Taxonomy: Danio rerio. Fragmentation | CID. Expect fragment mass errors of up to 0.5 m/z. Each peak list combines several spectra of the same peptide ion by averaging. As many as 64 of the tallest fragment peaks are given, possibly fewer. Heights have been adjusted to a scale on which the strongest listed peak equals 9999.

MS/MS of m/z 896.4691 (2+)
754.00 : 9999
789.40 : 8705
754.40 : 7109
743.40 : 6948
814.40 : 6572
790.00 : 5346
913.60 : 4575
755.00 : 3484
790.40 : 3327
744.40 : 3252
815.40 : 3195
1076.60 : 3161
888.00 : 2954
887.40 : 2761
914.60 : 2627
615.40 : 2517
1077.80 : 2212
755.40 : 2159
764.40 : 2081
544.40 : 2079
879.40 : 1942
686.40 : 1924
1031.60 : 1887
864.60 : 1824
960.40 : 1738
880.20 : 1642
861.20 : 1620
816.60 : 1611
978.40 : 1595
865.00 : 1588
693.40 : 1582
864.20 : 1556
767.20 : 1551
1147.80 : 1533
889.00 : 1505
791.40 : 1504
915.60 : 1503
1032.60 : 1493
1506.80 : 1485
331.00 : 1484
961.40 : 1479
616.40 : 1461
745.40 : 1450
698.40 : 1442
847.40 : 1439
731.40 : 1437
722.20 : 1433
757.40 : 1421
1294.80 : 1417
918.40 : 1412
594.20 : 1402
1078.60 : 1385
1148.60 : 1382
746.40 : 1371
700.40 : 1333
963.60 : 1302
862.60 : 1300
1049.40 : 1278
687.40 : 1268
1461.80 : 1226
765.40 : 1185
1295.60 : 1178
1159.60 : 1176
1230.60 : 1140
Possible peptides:
  ITAPDM[+15.9949]AYVAGAANVAIK [almost certain]
Modifications: oxidation on M6 | Explained intensity: 49%
Assignments:
mz,ion
754.00,y15++
789.40,y16++
743.40,y8+
814.40,y9+
913.60,y10+
744.40,y8+ isotope
815.40,y9+ isotope
1076.60,y11+
887.40,parent-H2O++
914.60,y10+ isotope
615.40,y6+
544.40,y5+
879.40,b8+
686.40,y7+
960.40,b9-H2O+
978.40,b9+
1506.80,y15+
698.40,b7-H2O+
1294.80,y13+
1049.40,b10+
1461.80,b15+
1159.60,b12-H2O+
1230.60,b13-H2O+